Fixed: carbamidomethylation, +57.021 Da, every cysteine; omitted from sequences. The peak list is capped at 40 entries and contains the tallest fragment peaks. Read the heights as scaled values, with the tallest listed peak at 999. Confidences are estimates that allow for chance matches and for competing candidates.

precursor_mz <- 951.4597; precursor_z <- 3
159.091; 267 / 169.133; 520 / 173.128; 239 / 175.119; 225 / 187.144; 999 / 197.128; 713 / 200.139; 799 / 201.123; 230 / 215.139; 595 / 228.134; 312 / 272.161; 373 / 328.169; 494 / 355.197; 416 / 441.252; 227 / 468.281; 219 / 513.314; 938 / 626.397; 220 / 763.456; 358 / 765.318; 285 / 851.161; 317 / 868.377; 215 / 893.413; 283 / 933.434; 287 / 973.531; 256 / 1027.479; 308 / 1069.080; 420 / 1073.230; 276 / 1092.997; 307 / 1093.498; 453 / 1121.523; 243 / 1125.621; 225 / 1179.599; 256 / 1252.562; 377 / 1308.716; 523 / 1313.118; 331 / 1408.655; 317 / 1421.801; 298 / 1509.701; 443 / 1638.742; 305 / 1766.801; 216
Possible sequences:
1. NIPVMLMSTVQETGVMEVKTEACER (confident, 99%)
Elemental formula: C118H202N32O41S4 | Bond coverage: 13 of 24 | Observed mass: 2851.357 Da | Residues the ladder does not order: N1-I2, P3-L6, S8-T9, G14-V15, E17-V18, T20-E24
Fragment ions: 175.12 = y1, 200.14 = a2, 228.13 = b2, 328.17 = int. PVM, 441.25 = int. IPVM, 765.32 = y6, 893.41 = y7, 933.43 = y16²⁺, 1027.48 = y18²⁺, 1093.00 = y19²⁺, 1093.50 = y19²⁺ iso1, 1121.52 = y9, 1252.56 = y10, 1313.12 = y23²⁺, 1408.66 = y12, 1509.70 = y13, 1638.74 = y14, 1766.80 = y15

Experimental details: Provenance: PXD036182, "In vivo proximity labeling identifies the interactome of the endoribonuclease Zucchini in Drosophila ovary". Biological source: Drosophila melanogaster. Experimental condition: material: ovary; genotype: transgenic Zucchini-TurboID; treatment: bait: Zucchini-TurboID; extract: streptavidin-enriched biotinylated peptides. enzyme=trypsin. MS instrument: Orbitrap Eclipse | fragmentation: HCD.